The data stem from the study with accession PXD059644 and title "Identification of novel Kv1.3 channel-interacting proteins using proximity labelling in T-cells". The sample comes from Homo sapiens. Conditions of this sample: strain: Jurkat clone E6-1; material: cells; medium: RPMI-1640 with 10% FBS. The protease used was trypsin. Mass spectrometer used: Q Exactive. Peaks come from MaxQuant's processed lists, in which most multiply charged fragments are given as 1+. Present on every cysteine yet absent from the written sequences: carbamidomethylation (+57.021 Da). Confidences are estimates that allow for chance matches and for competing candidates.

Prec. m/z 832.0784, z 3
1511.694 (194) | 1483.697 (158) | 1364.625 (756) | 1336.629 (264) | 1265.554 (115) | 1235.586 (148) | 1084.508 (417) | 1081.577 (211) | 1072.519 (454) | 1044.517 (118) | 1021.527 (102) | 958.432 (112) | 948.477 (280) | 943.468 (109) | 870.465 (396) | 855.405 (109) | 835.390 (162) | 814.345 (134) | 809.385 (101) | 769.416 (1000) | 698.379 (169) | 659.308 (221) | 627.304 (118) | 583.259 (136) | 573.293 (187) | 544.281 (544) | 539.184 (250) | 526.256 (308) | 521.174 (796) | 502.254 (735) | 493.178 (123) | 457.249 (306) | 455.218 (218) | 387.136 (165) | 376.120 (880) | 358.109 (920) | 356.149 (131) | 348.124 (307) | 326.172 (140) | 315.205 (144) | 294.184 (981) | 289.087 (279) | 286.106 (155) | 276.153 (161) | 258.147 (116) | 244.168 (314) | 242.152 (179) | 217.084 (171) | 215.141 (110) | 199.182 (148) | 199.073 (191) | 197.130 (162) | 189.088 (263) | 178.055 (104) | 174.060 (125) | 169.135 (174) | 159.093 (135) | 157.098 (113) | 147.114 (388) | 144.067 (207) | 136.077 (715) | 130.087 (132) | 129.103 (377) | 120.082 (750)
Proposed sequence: VGSYGPRPEEYEFLTPVEEAPK (confidence 0.99)
Modifications: none
Chemical formula: C114H168N26O37
Monoisotopic mass: 2493.2064 Da
Precursor error: +2.8 ppm
Protein match: Rho GDP-dissociation inhibitor 2 (ARHGDIB, P52566)
Position in protein: 143-164
Protein's organism: Homo sapiens
Observed mass: 2493.213 Da
Termini: one end was not made by the enzyme
Residues whose order the peaks leave open: V1-G2, S3-Y4, G5-E9, P16-V17
Ions assigned: 120.082: imm(F), 129.103: a2, 130.087: y1-NH3, 136.077: imm(Y), 147.114: y1, 157.098: b2, 244.168: y2, 315.205: y3, 326.172: int(PVE), 356.149: int(PEE), 455.218: int(PVEE), 526.256: int(PVEEA), 573.293: y5, 769.416: y7, 870.465: y8, 943.468: b9, 1044.517: y18++, 1072.519: b10, 1235.586: b11, 1336.629: a12, 1364.625: b12, 1483.697: a13, 1511.694: b13